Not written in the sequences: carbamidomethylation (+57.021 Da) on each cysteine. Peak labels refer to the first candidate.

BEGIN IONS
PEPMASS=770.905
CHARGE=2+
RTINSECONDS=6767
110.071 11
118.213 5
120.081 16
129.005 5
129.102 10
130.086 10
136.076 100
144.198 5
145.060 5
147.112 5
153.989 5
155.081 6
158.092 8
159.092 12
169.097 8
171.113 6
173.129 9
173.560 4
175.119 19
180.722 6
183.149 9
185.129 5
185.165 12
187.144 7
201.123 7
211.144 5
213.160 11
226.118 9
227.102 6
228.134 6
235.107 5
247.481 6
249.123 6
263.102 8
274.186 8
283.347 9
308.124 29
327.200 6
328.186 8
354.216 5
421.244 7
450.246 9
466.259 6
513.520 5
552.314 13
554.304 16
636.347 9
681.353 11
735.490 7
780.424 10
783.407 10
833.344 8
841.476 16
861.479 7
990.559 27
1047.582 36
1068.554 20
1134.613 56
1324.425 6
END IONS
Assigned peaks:
175.12	y1 +R
552.31	y4 +YLT
681.35	y5 +E
780.42	y6 +V
990.56	y8 +PI
1047.58	y9 +G
1134.61	y10 +S
145.06	b2 +SG
308.12	b3 +Y
158.09	y1-17
155.08	internal-GP
183.15	internal-PI-28
185.17	internal-IV-28
211.14	internal-PI
213.16	internal-IV
136.08	Imm-Y
Candidate sequences:
- SGYVSGPIVEYLTR: 99%
Mods: none; Monoisotopic mass: 1539.7933 Da; Bonds covered: 9 of 13; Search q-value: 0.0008; Organism: Dicentrarchus labrax; Precursor neutral mass: 1539.795 Da

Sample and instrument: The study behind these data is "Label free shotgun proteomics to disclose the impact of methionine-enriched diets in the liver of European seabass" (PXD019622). Sample origin: Dicentrarchus labrax. Sample conditions: material: liver; time: 85 days of feeding. Digested with trypsin. Acquired on Q Exactive.